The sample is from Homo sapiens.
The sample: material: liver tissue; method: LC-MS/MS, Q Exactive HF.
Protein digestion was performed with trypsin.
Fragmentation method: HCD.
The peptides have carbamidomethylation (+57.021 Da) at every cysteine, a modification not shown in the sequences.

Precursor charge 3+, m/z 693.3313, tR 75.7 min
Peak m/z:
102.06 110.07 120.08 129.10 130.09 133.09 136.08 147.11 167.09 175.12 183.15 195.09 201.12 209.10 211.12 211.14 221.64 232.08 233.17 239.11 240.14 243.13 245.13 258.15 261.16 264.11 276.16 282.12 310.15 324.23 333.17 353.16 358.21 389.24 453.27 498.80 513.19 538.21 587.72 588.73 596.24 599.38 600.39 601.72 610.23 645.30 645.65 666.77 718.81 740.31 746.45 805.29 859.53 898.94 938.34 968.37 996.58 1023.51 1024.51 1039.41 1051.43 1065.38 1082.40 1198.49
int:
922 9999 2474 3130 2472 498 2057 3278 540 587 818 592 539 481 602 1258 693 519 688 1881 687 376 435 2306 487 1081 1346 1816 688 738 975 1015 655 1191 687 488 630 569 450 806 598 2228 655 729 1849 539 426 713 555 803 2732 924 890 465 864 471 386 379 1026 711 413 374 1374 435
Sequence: [Carbamyl]-THACYEYNHIFPLLEK
Conf.: 99%
Mods: carbamylation on the N-terminus; Molecular formula: C95H136N24O27S; Source protein: Phenylalanine-4-hydroxylase (PAH, P00439); Position in protein: 200-215; Measured neutral mass: 2076.972 Da
Assigned peaks:
110.07: H immonium
147.11: y1
129.10: y1-H2O
746.45: y6
120.08: F immonium
130.09: y1-NH3
258.15: y2-H2O
599.38: y5
136.08: Y immonium
610.23: b9++
282.12: b2
1082.40: b8
276.16: y2
211.14: internal PL
389.24: y3
264.11: b2-H2O
353.16: b3
805.29: b6
102.06: E immonium
859.53: y7
183.15: internal PL-CO
740.31: b11++
324.23: internal PLL
601.72: b9-NH3++
666.77: b10++
233.17: internal IF-CO
453.27: internal PLLE
358.21: internal IFP
513.19: b4
232.08: internal AC
498.80: y8++
261.16: internal IF
209.10: internal HA
968.37: b7
898.94: y14++
245.13: internal FP
996.58: y8
243.13: internal LE
1065.38: b8-NH3